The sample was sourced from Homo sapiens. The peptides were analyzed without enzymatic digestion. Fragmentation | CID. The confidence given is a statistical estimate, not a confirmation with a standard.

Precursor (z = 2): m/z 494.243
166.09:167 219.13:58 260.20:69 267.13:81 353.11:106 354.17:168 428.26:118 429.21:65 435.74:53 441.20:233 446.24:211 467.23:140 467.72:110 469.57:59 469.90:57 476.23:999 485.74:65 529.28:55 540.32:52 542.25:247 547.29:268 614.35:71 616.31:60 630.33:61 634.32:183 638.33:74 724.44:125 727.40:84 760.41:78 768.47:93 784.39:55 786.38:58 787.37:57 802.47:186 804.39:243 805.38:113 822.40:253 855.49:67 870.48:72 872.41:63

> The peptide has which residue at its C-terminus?
It is phenylalanine (F).

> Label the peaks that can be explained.
166.09: y1
267.13: y2
354.17: y3
429.21: b4-17
441.20: y4
446.24: b4
529.28: b5-18
542.25: y5
547.29: b5
616.31: b6-18
634.32: b6
804.39: b8-18
822.40: b8

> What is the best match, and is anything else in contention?
1. IFGQTSSTF - very strong

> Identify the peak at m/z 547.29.
What appears at m/z 547.29 is b5, namely the first 5 residues (IFGQT), charge 1+.

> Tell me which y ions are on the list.
y1, y2, y3, y4 and y5.